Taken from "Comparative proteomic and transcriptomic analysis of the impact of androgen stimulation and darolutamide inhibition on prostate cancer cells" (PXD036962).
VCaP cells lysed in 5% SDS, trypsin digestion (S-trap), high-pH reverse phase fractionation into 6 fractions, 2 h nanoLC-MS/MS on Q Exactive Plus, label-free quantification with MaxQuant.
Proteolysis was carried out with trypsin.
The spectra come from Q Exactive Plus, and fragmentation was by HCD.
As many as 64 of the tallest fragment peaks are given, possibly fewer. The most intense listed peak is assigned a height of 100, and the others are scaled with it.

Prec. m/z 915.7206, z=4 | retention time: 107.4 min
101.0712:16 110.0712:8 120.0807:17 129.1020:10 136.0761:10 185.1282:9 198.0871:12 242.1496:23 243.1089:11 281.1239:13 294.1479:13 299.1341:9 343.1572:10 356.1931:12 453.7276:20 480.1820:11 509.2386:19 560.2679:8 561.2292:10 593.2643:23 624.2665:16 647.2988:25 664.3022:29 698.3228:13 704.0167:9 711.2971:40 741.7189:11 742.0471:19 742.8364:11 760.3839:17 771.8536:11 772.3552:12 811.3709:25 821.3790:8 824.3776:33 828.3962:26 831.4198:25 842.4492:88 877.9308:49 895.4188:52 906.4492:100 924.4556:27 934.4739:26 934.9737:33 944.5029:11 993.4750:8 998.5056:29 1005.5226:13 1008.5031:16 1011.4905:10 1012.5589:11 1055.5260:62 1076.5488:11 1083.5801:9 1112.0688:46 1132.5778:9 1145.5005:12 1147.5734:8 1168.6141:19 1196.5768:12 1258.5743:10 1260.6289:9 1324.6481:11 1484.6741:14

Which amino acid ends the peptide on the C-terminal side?
Lysine, symbol K.

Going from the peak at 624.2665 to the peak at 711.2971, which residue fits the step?
The step is 87.0306; serine (S) has residue mass 87.0320 and matches it.

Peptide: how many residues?
32 amino acid residues.

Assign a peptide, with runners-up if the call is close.
KEDELNSVDDIHFLVLQNLIQSTLALSDSQM[+15.9949]K
How sure: near certain, 99%

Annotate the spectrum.
101.0712: immonium Q; 110.0712: immonium H; 120.0807: immonium F; 129.1020: y1-H2O; 185.1282: LA internal; 242.1496: LQ internal; 243.1089: QN internal; 294.1479: y2; 356.1931: LQN internal; 509.2386: y4; 560.2679: y5-CH4SO; 624.2665: y5; 647.2988: y6-CH4SO; 698.3228: b12²⁺; 704.0167: b18³⁺; 711.2971: y6; 741.7189: b19³⁺; 742.0471: b19³⁺ isotope; 760.3839: y7-CH4SO; 771.8536: b13²⁺; 772.3552: b13²⁺ isotope; 824.3776: y7; 828.3962: b14²⁺; 831.4198: y8-CH4SO; 877.9308: b15²⁺; 895.4188: y8; 934.4739: b16²⁺; 934.9737: b16²⁺ isotope; 944.5029: y17-H2O²⁺; 998.5056: b17²⁺; 1008.5031: y9; 1055.5260: b18²⁺; 1112.0688: b19²⁺; 1132.5778: y11-CH4SO; 1145.5005: b10; 1168.6141: b20²⁺; 1196.5768: y11; 1258.5743: b11; 1324.6481: y12

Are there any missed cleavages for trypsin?
Yes; the enzyme missed 1, after K1.

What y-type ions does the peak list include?
y2, y4, y5, y6, y7, y8, y9, y11 and y12.

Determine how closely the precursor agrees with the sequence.
Against the calculated m/z of 915.7173, the error is +3.6 ppm.